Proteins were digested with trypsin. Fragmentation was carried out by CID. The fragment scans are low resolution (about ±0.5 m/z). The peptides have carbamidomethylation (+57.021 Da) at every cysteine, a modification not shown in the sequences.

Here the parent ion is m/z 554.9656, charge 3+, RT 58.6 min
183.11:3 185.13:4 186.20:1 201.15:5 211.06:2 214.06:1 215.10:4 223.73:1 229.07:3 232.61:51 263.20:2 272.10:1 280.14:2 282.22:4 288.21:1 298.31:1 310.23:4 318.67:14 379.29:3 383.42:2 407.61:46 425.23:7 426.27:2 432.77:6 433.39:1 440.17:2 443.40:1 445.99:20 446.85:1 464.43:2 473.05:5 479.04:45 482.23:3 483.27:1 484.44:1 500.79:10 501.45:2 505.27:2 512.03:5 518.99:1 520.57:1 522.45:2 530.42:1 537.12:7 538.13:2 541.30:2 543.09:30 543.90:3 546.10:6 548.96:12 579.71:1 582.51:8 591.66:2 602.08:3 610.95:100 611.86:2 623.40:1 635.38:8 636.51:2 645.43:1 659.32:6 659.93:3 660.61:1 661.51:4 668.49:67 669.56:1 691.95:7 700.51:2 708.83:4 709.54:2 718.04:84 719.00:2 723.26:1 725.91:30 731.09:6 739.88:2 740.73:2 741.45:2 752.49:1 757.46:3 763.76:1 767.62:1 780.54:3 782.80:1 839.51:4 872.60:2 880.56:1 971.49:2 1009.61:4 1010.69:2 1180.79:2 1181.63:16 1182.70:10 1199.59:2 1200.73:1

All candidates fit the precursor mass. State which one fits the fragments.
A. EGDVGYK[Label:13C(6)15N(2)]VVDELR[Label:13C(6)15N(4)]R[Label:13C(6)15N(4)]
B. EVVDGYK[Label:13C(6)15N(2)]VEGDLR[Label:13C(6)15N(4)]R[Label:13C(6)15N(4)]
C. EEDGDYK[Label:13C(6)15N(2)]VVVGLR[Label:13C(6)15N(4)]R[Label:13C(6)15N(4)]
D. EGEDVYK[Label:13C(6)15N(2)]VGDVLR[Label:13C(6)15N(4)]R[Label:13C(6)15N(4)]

Choice B (EVVDGYK[Label:13C(6)15N(2)]VEGDLR[Label:13C(6)15N(4)]R[Label:13C(6)15N(4)]).

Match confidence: 99%
Marked peaks: 185.13 y1; 201.15 a2; 229.07 b2; 232.61 y3++; 310.23 b3-H2O; 318.67 y5++; 383.42 y6++; 407.61 y10+++; 425.23 b4-H2O; 426.27 b4-H2O iso1; 432.77 y7++; 445.99 y11+++; 479.04 y12+++; 482.23 b5-H2O; 483.27 b5-H2O iso1; 500.79 y8++; 543.09 b10++; 548.96 prec-H2O+++; 582.51 y9++; 610.95 y10++; 668.49 y11++; 718.04 y12++; 739.88 b13++; 1009.61 b9-H2O; 1010.69 b9-H2O iso1; 1181.63 b11-H2O; 1182.70 b11-H2O iso1